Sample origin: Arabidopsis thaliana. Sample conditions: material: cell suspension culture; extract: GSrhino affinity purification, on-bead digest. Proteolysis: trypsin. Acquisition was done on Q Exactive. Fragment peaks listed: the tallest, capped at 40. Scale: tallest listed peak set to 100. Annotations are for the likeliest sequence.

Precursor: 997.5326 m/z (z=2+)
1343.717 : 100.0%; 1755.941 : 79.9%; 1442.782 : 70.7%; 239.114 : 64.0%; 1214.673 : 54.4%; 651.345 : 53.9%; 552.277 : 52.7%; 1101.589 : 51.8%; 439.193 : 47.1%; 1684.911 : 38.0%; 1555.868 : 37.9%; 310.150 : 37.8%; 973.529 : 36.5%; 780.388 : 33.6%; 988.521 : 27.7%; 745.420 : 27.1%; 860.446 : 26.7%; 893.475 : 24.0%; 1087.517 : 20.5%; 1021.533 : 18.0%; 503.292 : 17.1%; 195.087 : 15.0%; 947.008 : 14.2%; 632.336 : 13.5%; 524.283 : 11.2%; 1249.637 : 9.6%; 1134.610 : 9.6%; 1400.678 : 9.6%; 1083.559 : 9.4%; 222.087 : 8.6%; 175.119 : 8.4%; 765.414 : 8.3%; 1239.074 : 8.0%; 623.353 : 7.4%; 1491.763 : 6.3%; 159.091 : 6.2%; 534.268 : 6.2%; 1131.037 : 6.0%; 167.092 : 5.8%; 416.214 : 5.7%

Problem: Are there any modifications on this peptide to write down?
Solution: None.

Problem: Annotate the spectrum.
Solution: 175.119 [y1+], 503.292 [y4+], 632.336 [y5+], 745.420 [y6+], 860.446 [y7+], 973.529 [y8+], 1101.589 [y9+], 1214.673 [y10+], 1343.717 [y11+], 1442.782 [y12+], 1555.868 [y13+], 1684.911 [y14+], 1755.941 [y15+], 947.008 [y16++], 239.114 [b2+], 310.150 [b3+], 439.193 [b4+], 552.277 [b5+], 651.345 [b6+], 780.388 [b7+], 893.475 [b8+], 1021.533 [b9+], 1134.610 [b10+], 1249.637 [b11+], 1491.763 [b13+], 534.268 [b5-H2O+], 524.283 [a5+], 623.353 [a6+], 988.521 [precursor-H2O++]

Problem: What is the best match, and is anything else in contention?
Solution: THAELVELQLDIESQLR (prob. 0.99)

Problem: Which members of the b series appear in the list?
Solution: b2, b3, b4, b5, b6, b7, b8, b9, b10, b11 and b13.

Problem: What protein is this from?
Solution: Splicing factor Cactin (CTN, F4I2J8), residues 389 to 405; it is shared, with other genes numbering 2.